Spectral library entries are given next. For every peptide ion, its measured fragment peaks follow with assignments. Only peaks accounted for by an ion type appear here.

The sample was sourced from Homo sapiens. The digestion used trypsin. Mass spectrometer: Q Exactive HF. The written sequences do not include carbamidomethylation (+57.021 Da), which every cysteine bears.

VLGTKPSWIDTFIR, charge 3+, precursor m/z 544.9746
143.118 3 internal LG-CO
157.097 3 internal PS-CO
158.093 3 y1-NH3
159.076 4 internal GT
159.091 12 W immonium
171.111 3 internal LG
175.118 26 y1
185.091 4 internal PS
185.164 79 a2
212.138 8 internal TK-H2O
213.161 18 b2
230.151 11 internal TK
269.160 11 internal GTK-H2O
271.177 5 y2-NH3
287.170 3 internal GTK
288.202 7 y2
371.167 8 internal PSW
435.265 6 y3
536.322 37 y4
567.798 4 y9++
623.337 3 y10-NH3++
631.842 5 y10++
633.328 4 y5-H2O
651.342 41 y5
767.418 3 y13++
869.481 6 b8
950.502 10 y7
1037.547 17 y8
1116.585 8 y9-H2O
1117.572 6 y9-NH3
1134.586 100 y9
Match probability: 0.99